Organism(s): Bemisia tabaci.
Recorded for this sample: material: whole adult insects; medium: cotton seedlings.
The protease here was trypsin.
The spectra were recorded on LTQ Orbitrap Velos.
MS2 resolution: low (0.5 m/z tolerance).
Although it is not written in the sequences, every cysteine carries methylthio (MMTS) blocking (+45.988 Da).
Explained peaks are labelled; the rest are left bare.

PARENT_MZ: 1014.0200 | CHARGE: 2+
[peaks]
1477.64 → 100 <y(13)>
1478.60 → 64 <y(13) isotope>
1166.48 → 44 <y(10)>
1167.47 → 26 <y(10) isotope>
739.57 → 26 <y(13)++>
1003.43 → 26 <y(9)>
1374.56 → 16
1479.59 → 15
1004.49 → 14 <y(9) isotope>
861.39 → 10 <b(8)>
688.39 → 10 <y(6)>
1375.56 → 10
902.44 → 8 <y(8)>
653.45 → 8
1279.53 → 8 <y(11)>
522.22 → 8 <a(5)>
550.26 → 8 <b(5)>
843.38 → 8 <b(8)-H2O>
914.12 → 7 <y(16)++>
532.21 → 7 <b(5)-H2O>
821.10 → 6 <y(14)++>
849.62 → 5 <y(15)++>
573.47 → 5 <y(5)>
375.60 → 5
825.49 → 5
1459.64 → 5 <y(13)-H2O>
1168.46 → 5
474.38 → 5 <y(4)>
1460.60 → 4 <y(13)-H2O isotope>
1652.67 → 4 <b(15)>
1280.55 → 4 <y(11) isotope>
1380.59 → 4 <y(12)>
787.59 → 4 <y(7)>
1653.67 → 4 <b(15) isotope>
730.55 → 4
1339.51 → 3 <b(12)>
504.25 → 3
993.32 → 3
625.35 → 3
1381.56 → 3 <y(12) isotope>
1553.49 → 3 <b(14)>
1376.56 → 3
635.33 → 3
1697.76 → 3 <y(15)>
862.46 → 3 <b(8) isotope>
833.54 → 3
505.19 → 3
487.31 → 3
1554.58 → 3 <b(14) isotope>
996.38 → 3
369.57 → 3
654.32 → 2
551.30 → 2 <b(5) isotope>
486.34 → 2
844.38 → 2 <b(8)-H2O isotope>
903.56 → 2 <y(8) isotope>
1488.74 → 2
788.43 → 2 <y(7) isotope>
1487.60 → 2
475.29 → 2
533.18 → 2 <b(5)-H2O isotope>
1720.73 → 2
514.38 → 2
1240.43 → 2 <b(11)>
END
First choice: SLEGYPTLYTDVDVVTVR
Conf.: 99%
Alternatives: none
PTMs: none | Calculated mass: 2026.0259 Da | Explained intensity: 80% | Bonds covered: 14 of 17 | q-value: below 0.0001 | From protein: Isocitrate dehydrogenase [NAD] subunit, mitochondrial (BEMITA_LOCUS4779, A0A9P0A730) | Position in protein: 121-138 | Taxon: Bemisia tabaci | Measured neutral mass: 2026.025 Da | Residues the ladder does not order: S1-L2, T16-R18